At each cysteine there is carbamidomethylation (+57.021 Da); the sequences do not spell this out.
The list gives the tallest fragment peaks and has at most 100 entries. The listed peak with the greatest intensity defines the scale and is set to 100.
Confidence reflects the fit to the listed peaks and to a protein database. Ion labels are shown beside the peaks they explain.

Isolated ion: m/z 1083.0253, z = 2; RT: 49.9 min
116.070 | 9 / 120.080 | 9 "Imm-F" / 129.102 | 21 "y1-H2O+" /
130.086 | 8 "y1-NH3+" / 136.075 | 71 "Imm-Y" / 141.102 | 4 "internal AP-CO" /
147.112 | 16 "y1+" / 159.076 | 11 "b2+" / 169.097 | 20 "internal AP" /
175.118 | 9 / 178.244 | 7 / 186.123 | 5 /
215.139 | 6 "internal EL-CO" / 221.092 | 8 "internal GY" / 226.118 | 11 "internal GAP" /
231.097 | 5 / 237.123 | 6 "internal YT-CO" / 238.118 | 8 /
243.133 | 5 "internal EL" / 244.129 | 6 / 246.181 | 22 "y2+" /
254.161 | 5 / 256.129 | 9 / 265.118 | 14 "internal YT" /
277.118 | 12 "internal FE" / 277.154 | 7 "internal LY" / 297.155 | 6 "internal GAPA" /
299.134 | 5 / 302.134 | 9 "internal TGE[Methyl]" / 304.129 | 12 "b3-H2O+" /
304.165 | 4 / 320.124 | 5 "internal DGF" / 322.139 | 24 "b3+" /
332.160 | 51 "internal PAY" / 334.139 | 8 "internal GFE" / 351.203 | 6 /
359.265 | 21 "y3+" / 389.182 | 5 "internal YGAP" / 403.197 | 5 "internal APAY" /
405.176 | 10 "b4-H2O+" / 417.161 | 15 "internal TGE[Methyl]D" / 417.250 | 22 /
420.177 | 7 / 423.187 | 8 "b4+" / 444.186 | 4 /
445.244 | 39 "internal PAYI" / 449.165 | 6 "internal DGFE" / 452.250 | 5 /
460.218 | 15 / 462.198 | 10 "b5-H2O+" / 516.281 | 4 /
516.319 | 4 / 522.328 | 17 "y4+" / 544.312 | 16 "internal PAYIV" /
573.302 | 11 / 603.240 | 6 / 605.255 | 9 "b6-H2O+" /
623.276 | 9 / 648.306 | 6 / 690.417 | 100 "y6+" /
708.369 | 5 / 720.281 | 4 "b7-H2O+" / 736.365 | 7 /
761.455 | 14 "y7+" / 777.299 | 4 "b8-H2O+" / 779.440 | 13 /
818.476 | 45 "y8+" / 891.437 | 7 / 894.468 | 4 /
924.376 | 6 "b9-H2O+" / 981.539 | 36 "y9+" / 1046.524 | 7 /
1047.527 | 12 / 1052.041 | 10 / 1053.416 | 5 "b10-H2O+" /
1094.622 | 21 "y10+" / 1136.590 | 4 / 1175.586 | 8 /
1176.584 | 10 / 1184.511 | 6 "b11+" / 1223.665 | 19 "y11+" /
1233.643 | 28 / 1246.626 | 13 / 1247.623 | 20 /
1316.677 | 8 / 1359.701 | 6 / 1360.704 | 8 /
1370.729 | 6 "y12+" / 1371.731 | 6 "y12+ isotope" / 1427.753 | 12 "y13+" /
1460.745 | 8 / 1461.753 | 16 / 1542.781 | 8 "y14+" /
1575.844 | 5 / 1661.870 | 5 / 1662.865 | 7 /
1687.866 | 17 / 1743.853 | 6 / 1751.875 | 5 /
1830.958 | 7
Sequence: TGYTGE[Methyl]DGFELYGAPAYIVK 0.90
Mods: methylation on E6
Monoisotopic mass: 2164.0365 Da
Mass error: -0.2 ppm
Bond coverage: 16 of 19
Taxon: Prevotella intermedia
Precursor neutral mass: 2164.036 Da
Residues the ladder does not order: T1-G2, G5-E6, P15-A16

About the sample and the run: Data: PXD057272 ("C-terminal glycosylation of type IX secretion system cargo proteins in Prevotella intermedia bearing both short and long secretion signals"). In terms of species, the sample is from Prevotella intermedia ATCC 25611 = DSM 20706. Sample conditions: strain: ATCC 25611; medium: brain-heart infusion and tryptic soy broth with hemin, vitamin K and cysteine; time: 24 h growth. Digest: trypsin. The instrument was Orbitrap Fusion Lumos.